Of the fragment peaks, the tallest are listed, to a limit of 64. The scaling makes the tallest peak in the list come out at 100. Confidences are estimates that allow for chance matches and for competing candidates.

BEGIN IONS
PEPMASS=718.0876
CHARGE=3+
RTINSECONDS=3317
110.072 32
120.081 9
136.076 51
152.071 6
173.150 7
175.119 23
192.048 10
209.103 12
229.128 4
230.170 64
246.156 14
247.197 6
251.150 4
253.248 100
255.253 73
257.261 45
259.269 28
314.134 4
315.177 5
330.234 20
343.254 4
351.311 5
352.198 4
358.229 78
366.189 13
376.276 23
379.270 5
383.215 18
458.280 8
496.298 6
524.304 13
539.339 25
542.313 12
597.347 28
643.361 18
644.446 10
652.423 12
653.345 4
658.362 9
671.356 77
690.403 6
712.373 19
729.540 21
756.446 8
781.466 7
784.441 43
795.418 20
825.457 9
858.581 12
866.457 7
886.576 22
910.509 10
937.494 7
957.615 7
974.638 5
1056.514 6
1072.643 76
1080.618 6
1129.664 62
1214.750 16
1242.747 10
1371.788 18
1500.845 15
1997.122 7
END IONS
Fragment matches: 376.28 -> y1, 539.34 -> y2, 652.42 -> y3, 781.47 -> y4, 910.51 -> y5, 1080.62 -> y7, 644.45 -> b2, 379.27 -> b3++, 886.58 -> b4, 957.62 -> b5, 1072.64 -> b6, 1129.66 -> b7, 1242.75 -> b8, 1371.79 -> b9, 729.54 -> a3, 858.58 -> a4, 1214.75 -> a8, 136.08 -> imm Y, 230.17 -> intact tag
Peptide candidates:
  (tmt)-K(tmt)GIEADGIEELYK(tmt) (confidence 50%)
  (tmt)-K(tmt)GIEADGLEELYK(tmt) (confidence 50%)
I/L variants: identical fragment masses.
Observed mass: 2151.241 Da

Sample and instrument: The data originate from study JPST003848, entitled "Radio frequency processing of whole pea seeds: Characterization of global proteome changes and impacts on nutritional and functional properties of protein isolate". organism=Lathyrus oleraceus subsp. oleraceus. The sample: material: seed protein isolate. Digestion protease: trypsin. The measurements were made on Q Exactive.